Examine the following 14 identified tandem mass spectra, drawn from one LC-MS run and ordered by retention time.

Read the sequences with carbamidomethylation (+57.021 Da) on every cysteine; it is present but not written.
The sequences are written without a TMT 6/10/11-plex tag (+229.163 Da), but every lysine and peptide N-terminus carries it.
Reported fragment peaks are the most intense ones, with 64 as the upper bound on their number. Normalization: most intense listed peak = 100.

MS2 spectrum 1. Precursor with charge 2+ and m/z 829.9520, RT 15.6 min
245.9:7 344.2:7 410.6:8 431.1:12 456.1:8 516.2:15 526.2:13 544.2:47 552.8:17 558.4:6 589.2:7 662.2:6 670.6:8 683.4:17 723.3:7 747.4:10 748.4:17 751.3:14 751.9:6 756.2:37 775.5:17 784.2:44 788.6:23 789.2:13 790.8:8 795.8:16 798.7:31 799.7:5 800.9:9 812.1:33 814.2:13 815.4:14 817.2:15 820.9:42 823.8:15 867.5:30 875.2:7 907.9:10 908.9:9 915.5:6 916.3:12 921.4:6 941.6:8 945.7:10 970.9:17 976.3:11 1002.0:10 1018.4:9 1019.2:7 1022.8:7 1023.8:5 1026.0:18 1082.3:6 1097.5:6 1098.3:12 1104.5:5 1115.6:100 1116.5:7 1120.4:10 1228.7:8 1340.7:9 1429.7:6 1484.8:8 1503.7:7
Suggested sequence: GGSLPPHTQVHGSR [almost certain]
Assigned peaks:
344.2,b2
431.1,b3
456.1,y4
516.2,a4
526.2,b4-H2O
544.2,b4
552.8,b9 2+
558.4,y10 2+
683.4,y6
784.2,y7
820.9,parent-H2O 2+
875.2,b7
921.4,y8
976.3,b8
1018.4,y9
1019.2,y9 isotope
1097.5,y10-H2O
1104.5,b9
1115.6,y10
1116.5,y10 isotope
1228.7,y11
1340.7,b11
1484.8,b13

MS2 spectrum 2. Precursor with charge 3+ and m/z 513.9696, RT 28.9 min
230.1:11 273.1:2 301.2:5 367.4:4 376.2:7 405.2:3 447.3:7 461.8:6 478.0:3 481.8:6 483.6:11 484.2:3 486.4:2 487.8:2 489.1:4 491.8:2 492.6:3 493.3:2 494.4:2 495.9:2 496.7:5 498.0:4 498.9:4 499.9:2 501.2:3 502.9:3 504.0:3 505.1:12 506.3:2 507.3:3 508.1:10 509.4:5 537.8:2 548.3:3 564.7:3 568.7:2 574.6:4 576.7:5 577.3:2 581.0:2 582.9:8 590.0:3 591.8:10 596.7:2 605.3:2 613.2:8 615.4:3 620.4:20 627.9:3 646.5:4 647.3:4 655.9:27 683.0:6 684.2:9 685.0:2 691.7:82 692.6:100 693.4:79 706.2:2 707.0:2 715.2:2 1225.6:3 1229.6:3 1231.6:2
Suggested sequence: ASCVCKK [highly likely]
Assigned peaks:
273.1,a1
301.2,b1
367.4,y2 2+
376.2,y1
447.3,y3 2+
496.7,y4 2+
508.1,parent-H2O 3+
548.3,b3
582.9,b6 2+
620.4,y6 2+
647.3,b4

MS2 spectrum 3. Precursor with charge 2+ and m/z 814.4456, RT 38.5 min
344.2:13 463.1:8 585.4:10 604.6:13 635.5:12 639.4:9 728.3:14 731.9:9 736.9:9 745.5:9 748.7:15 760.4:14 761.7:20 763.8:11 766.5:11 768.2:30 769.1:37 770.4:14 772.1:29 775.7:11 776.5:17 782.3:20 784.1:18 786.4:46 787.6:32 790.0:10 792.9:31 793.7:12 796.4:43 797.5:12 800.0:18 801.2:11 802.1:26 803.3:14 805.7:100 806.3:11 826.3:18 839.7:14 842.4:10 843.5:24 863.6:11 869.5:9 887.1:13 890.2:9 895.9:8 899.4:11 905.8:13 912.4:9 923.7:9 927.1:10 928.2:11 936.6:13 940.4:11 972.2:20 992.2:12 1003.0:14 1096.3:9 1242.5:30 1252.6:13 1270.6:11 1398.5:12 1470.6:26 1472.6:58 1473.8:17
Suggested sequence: RAQAWCYSK [almost certain]
Assigned peaks:
463.1,y2
585.4,b3
639.4,b4-NH3
786.4,y4
805.7,parent-H2O 2+
842.4,b5
972.2,y5
1242.5,y8
1252.6,b8

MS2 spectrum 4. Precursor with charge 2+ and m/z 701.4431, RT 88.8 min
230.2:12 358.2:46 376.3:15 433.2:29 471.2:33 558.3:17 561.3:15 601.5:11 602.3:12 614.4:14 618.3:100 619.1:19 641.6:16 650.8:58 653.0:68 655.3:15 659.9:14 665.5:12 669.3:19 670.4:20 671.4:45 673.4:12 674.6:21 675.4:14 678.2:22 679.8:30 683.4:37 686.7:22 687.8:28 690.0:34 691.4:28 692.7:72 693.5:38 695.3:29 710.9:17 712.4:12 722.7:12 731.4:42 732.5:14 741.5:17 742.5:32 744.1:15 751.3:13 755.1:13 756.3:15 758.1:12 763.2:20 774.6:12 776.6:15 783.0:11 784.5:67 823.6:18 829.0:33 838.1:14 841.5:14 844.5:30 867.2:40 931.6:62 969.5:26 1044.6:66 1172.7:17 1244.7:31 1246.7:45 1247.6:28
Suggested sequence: QISLIGQGK [almost certain]
Assigned peaks:
358.2,b1
376.3,y1
433.2,y2
471.2,b2
558.3,b3
561.3,y3
618.3,y4
671.4,b4
692.7,parent-H2O 2+
731.4,y5
732.5,y5 isotope
784.5,b5
841.5,b6
844.5,y6
931.6,y7
969.5,b7
1044.6,y8

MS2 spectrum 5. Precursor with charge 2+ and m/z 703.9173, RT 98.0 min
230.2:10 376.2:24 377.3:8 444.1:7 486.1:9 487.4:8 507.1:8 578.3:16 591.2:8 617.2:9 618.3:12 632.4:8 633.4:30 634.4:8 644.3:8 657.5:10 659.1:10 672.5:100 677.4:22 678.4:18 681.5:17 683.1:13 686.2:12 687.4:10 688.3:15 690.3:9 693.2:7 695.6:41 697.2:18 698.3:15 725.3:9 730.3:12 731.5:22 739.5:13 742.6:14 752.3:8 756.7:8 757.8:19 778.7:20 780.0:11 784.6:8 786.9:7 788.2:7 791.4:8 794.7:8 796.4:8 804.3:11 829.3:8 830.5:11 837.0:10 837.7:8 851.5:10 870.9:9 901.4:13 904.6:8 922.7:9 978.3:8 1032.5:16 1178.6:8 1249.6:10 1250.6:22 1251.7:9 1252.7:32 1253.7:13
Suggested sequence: GAQMIVAMK [highly likely]
Assigned peaks:
376.2,y1
377.3,y1 isotope
486.1,b3
507.1,y2
578.3,y3
617.2,b4
677.4,y4
730.3,b5
829.3,b6
1032.5,y7-NH3

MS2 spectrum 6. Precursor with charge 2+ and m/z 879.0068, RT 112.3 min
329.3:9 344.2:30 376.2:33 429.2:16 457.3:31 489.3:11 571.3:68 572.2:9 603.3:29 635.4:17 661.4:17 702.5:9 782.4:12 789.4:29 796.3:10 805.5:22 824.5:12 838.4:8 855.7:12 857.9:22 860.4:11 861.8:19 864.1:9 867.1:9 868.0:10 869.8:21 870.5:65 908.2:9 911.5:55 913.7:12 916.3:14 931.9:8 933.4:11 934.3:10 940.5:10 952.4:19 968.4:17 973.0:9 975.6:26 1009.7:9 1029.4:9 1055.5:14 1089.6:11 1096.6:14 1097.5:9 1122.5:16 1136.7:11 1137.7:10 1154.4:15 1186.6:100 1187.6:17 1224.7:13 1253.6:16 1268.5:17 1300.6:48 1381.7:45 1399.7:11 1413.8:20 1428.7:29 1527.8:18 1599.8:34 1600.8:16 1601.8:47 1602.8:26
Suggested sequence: NINPNWSVNIK [almost certain]
Assigned peaks:
344.2,b1
376.2,y1
429.2,a2
457.3,b2
489.3,y2
571.3,b3
572.2,b3 isotope
603.3,y3
702.5,y4
782.4,b5
789.4,y5
869.8,parent-H2O 2+
940.5,a6
968.4,b6
975.6,y6
1055.5,b7
1089.6,y7
1154.4,b8
1186.6,y8
1187.6,y8 isotope
1268.5,b9
1300.6,y9
1381.7,b10
1413.8,y10

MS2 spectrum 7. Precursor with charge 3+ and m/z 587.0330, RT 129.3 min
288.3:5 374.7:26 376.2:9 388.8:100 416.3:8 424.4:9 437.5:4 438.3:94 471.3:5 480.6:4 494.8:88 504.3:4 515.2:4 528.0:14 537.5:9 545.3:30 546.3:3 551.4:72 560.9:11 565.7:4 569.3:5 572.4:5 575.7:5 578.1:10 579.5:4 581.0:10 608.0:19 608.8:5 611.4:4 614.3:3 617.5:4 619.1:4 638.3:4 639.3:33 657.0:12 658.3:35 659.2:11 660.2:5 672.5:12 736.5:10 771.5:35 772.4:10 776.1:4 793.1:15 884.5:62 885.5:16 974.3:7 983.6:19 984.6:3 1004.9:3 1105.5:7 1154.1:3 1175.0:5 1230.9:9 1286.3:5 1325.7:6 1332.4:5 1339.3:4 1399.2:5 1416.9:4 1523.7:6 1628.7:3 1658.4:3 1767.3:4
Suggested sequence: ALGPAHVLLLEQLR [almost certain]
Assigned peaks:
288.3,y2
388.8,b6 2+
416.3,y3
424.4,y11-H2O 3+
438.3,b7 2+
471.3,b3
494.8,b8 2+
545.3,y4
546.3,y4 isotope
551.4,b9 2+
560.9,y9 2+
581.0,parent-H2O 3+
608.0,b10 2+
611.4,a5
639.3,b5
658.3,y5
659.2,y5 isotope
672.5,b11 2+
736.5,b12 2+
771.5,y6
772.4,y6 isotope
793.1,b13 2+
884.5,y7
885.5,y7 isotope
983.6,y8
984.6,y8 isotope
1325.7,b11-H2O

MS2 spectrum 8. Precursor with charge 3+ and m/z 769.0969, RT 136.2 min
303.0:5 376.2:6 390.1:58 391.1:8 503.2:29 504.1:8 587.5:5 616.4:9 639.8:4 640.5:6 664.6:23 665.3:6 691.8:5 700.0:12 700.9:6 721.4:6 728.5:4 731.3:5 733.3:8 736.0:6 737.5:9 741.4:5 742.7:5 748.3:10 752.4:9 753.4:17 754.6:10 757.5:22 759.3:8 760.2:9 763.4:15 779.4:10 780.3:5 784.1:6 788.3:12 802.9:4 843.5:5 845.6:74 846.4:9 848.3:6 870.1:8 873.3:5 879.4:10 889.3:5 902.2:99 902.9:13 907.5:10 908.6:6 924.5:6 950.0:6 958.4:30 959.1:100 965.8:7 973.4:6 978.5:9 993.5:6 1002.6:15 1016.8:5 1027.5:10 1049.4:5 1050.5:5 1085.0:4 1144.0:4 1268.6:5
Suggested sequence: VTITGSPAATQAAQYLISQR [almost certain]
Assigned peaks:
303.0,y2
390.1,y3
391.1,y3 isotope
503.2,y4
504.1,y4 isotope
616.4,y5 or a4
639.8,y11 2+
664.6,b12 2+
700.0,b13 2+
759.3,y14 2+
779.4,y6
780.3,y6 isotope
788.3,b6
802.9,y15 2+
845.6,b15 2+
902.2,b16 2+
907.5,y7
908.6,y7 isotope
958.4,b17 2+
978.5,y8
1002.6,b18 2+
1027.5,b9
1049.4,y9

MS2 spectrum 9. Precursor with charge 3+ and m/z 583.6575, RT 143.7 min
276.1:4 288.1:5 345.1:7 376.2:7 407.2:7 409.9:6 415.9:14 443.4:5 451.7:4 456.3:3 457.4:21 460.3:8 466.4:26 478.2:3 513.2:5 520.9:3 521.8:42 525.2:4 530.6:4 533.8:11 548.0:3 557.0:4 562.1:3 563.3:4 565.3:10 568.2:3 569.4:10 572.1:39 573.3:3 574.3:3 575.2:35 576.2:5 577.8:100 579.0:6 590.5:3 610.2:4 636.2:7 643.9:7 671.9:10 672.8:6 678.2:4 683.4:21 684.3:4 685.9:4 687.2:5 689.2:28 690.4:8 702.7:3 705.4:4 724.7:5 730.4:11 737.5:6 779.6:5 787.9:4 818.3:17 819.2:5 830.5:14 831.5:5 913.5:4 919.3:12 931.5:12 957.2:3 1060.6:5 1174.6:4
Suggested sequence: LIINFTENPAMTR [almost certain]
Assigned peaks:
276.1,y2
288.1,y5 2+
345.1,y6 2+
407.2,y3
409.9,y7 2+
415.9,b5 2+
456.3,b2
457.4,b6-H2O 2+
460.3,y8 2+
466.4,b6 2+
478.2,y4
521.8,b7-H2O 2+
533.8,y9 2+
569.4,b3
575.2,y5
576.2,y5 isotope
577.8,parent-H2O 3+
671.9,b10 2+
683.4,b4
684.3,b4 isotope
689.2,y6
690.4,y6 isotope
737.5,b11 2+
787.9,b12 2+
818.3,y7
819.2,y7 isotope
830.5,b5
831.5,b5 isotope
913.5,b6-H2O
919.3,y8
931.5,b6
1060.6,b7
1174.6,b8

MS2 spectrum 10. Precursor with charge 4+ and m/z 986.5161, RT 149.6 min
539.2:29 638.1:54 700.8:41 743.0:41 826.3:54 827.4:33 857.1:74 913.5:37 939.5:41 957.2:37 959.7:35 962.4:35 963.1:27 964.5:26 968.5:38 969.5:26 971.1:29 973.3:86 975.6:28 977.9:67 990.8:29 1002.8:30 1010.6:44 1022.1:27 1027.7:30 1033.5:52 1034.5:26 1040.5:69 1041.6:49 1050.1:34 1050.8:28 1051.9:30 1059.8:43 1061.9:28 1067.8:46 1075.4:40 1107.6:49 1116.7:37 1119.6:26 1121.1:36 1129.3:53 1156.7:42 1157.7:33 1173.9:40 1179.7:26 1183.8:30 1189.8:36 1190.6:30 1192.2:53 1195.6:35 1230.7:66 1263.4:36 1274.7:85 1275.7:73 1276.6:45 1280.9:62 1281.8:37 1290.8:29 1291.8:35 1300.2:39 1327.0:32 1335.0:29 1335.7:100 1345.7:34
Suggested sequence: IESSSASLANGHTLDLNCLVASQAPHTITWYK [almost certain]
Assigned peaks:
539.2,y2
743.0,b13 2+
826.3,y4
827.4,y4 isotope
913.5,b16 2+
939.5,y5
1040.5,y6
1041.6,y6 isotope
1059.8,y16 2+
1075.4,b9
1156.7,b20 2+
1173.9,y18 2+
1192.2,b21 2+
1274.7,y8
1275.7,y8 isotope
1280.9,y20 2+
1290.8,b23-H2O 2+
1335.0,b24 2+
1345.7,y9

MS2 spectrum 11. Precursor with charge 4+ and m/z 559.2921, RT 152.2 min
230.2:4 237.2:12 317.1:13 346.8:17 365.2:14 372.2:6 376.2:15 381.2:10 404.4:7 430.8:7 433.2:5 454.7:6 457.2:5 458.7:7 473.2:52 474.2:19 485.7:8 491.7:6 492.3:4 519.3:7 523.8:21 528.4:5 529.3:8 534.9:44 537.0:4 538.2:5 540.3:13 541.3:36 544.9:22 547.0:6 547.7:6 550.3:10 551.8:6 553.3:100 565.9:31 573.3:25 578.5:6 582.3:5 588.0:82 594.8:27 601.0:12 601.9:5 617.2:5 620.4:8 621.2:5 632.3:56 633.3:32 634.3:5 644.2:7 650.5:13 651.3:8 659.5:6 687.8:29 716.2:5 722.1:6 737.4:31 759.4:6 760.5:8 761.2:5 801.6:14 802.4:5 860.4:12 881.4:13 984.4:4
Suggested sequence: AMSIPMWVDNVQCPK [almost certain]
Assigned peaks:
237.2,y2 2+
317.1,y3 2+ or b4 2+
365.2,b5 2+
376.2,y1
381.2,y4 2+
473.2,y2
474.2,y2 isotope
519.3,b3
523.8,b7 2+
573.3,b8 2+
594.8,y8 2+
632.3,b4
633.3,y3
634.3,y3 isotope
687.8,y9 2+ or b10 2+
737.4,b11 2+
801.6,b12 2+ or y11 2+
860.4,y5 or b6
881.4,b13 2+

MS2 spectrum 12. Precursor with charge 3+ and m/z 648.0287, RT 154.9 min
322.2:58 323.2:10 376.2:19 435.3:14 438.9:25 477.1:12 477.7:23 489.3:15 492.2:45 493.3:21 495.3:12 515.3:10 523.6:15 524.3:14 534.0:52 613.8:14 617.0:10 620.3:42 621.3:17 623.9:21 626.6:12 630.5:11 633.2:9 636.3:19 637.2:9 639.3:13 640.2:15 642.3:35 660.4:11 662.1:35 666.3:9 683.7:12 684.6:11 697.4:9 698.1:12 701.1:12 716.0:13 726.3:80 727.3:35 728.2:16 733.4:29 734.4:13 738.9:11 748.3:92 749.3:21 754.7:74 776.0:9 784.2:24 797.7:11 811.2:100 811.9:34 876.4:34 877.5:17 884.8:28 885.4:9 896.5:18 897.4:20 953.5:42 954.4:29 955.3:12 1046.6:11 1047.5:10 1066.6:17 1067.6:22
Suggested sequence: YINLYGLQQQGIFR [almost certain]
Assigned peaks:
322.2,y2
435.3,y3
438.9,y7 2+
492.2,y4
495.3,y8 2+
523.6,y9 2+
534.0,b7 2+
620.3,y5 or b3
642.3,parent-H2O 3+
662.1,b9 2+ or y11 2+
726.3,b10 2+
733.4,b4
734.4,b4 isotope
748.3,y6
749.3,y6 isotope
754.7,b11 2+
811.2,b12 2+
876.4,y7
877.5,y7 isotope
896.5,b5
953.5,b6
954.4,b6 isotope
1046.6,y9
1066.6,b7

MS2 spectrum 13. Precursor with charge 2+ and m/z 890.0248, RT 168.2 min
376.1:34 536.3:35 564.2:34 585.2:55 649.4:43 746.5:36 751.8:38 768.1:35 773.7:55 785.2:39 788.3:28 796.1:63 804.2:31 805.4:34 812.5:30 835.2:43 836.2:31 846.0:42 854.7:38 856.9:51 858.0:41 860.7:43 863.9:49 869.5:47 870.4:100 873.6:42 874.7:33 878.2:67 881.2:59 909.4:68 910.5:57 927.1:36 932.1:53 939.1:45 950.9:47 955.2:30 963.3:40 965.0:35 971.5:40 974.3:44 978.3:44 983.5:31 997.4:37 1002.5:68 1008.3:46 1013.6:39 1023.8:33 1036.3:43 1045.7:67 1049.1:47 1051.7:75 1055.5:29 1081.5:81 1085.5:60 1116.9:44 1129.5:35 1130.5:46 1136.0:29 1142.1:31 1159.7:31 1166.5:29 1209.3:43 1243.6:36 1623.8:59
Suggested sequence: ALGNLGDIFICK [highly likely]
Assigned peaks:
376.1,y1
536.3,y2
585.2,b4
649.4,y3
870.4,b7
881.2,parent-H2O 2+
909.4,y5
983.5,b8
1081.5,y7
1130.5,b9
1243.6,b10

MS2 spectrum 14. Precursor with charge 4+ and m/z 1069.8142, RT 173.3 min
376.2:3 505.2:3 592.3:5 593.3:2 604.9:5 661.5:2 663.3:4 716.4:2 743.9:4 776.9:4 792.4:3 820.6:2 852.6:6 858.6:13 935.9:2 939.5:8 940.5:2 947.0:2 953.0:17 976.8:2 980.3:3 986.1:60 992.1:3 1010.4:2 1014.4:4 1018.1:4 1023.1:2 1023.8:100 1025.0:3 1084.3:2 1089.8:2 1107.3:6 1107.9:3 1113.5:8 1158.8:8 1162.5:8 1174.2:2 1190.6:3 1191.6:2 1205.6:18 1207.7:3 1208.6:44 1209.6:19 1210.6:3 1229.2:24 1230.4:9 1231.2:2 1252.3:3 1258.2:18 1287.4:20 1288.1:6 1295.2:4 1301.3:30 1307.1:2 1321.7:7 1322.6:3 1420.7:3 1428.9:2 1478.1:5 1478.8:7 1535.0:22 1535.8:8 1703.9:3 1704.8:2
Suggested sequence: LGTIRPSSSVMNMHEIYTVLNPGEVLPTAFEASEK [highly likely]
Assigned peaks:
376.2,y1
505.2,y2
592.3,y3
593.3,y3 isotope
604.9,y9 2+
661.5,y10 2+
663.3,y4
792.4,y5
858.6,b21 3+
939.5,y6
940.5,y6 isotope
953.0,b24 3+
986.1,b25 3+
992.1,b16 2+
1023.8,b26 3+
1113.5,b29 3+
1190.6,y9-H2O
1191.6,y9-H2O isotope
1205.6,b31 3+
1208.6,y9
1209.6,y9 isotope
1229.2,b32 3+
1258.2,b33 3+
1287.4,b21 2+
1301.3,b34 3+
1321.7,y10
1322.6,y10 isotope
1420.7,y11
1428.9,b24 2+
1535.0,b26 2+
1703.9,y14
1704.8,y14 isotope

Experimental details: The sample comes from Homo sapiens. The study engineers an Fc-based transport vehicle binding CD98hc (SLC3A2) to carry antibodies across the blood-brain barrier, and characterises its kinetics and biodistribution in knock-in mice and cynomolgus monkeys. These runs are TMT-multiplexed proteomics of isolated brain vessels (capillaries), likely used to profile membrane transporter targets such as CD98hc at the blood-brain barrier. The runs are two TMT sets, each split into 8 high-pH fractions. Cleaved with trypsin. Which instrument and fragmentation? Orbitrap Fusion and CID. Low-resolution MS/MS; allow 0.5 m/z on fragment masses.